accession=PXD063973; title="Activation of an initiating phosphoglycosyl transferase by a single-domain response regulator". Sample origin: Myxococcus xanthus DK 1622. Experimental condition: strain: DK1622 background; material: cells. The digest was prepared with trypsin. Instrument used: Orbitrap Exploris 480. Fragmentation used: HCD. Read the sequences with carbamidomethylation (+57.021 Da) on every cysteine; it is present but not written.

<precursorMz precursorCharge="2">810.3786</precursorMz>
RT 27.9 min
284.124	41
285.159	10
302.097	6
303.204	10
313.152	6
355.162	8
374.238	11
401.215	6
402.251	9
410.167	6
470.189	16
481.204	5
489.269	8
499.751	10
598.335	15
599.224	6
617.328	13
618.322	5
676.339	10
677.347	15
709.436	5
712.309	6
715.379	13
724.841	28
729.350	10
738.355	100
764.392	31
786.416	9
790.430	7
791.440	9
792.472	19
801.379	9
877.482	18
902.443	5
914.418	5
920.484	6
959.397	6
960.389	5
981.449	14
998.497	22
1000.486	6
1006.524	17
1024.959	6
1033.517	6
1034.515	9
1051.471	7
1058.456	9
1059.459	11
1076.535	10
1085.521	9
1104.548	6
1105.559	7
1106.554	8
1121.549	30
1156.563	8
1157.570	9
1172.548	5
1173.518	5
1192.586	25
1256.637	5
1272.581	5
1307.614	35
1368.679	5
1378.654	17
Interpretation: GSPADADELFQDAVGK
Reliability: 0.99
Chemical formula: C69H106N18O27; Calculated monoisotopic mass: 1618.7475 Da; Precursor mass error: -3.0 ppm; Intensity explained: 54%; Bonds covered: 12 of 15; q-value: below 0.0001; Protein's organism: Myxococcus xanthus; Observed mass: 1618.743 Da; Order not shown by the fragments: G1-S2, V14-K16
Assigned peaks: y(14)++ (738.355), internal PAD (284.124), y(12)+ (1307.614), y(7)+ (764.392), y(10)+ (1121.549), y(11)+ (1192.586), y(8)+ (877.482), y(9)+ (1006.524), y(13)+ (1378.654), internal PADAD (470.189), y(6)+ (617.328), y(4)+ (374.238), y(3)+ (303.204), y(14)-H2O++ (729.350), a(4)+ (285.159), parent-H2O++ (801.379), y(5)+ (489.269), internal PADA (355.162), internal DAD (302.097), b(4)+ (313.152), b(5)-H2O+ (410.167), b(6)-H2O+ (481.204)